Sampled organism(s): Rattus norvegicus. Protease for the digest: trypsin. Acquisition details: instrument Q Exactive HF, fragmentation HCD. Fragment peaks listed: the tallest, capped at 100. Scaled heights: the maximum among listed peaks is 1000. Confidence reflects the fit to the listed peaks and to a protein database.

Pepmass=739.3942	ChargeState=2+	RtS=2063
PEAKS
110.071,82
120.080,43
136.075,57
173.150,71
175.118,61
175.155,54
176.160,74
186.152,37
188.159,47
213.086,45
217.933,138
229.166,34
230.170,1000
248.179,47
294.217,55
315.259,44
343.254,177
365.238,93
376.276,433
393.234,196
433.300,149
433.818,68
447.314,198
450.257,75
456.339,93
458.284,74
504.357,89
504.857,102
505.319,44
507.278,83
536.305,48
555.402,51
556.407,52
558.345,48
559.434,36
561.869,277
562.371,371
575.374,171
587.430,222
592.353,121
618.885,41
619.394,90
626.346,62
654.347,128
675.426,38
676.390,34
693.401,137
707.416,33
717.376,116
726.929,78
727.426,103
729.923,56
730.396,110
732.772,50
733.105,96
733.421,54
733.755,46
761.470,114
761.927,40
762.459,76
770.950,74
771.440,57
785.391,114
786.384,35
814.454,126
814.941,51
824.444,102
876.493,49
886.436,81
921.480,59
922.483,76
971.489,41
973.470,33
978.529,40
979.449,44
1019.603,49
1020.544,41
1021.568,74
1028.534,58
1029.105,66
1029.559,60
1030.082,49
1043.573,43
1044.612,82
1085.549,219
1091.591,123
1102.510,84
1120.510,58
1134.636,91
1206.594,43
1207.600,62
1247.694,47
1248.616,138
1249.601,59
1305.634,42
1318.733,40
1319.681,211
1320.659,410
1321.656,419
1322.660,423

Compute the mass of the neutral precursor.
Result 1476.774 Da; calc: (m/z − 1.00728) × 2.

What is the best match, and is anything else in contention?
[TMT6plex]-YGGFMTSEK[TMT6plex] (near certain)

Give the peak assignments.
- immonium F, 120.080
- immonium Y, 136.075
- cleaved tag, 230.170
- a(1), 365.238
- y(1), 376.276
- b(1), 393.234
- b(2), 450.257
- y(2), 505.319
- b(3), 507.278
- y(3), 592.353
- b(4), 654.347
- y(4), 693.401
- b(5), 785.391
- y(5), 824.444
- b(6), 886.436
- b(7), 973.470
- y(7), 1028.534
- y(8), 1085.549
- b(8), 1102.510